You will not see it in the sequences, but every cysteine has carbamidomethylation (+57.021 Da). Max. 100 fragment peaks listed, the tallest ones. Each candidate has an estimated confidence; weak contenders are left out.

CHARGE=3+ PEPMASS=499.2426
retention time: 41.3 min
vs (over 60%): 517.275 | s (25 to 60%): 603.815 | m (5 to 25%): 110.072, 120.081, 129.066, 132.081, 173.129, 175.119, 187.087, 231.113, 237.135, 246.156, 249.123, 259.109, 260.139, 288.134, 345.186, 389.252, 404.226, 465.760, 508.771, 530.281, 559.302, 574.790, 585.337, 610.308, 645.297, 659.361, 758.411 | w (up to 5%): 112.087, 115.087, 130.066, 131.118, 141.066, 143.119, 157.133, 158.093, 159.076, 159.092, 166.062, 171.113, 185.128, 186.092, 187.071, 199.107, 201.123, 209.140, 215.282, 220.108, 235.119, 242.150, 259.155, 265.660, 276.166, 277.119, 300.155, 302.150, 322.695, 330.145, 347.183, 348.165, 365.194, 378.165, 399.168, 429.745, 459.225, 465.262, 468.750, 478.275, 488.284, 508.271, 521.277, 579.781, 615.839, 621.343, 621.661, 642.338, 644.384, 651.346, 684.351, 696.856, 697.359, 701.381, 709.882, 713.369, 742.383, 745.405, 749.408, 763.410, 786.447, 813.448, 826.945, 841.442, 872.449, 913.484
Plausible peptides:
  EFADPERFDITR (99%)
Molecular formula: C66H98N18O22 | Calculated mass: 1494.7103 Da | Precursor mass error: -2.9 ppm | Intensity explained: 37% | Backbone bonds with an ion: 9 of 11 | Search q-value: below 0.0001 | Source protein: Cytochrome P450 (FRAAL3061, Q0RLA0) | Residues: 319-330 | Protein's organism: Frankia alni | Residues whose order the peaks leave open: E1-F2, F8-D9
Labelled peaks: imm R-NH3 (112.087), imm F (120.081), y1-NH3 (158.093), y1 (175.119), a2 (249.123), b2-H2O (259.109), y2 (276.166), b2 (277.119), b3-H2O (330.145), y3 (389.252), y6++ (404.226), y7++ (468.750), y8-H2O++ (508.271), y8++ (517.275), y9++ (574.790), y10++ (610.308), internal PERFD (645.297), y5 (651.346)

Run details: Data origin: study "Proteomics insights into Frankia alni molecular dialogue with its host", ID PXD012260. The sample originates from Frankia alni ACN14a. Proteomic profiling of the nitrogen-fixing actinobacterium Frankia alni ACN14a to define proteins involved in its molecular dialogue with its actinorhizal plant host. Conditions of this sample: strain: ACN14a. Enzymatic digestion was performed using trypsin. Instrument | Q Exactive.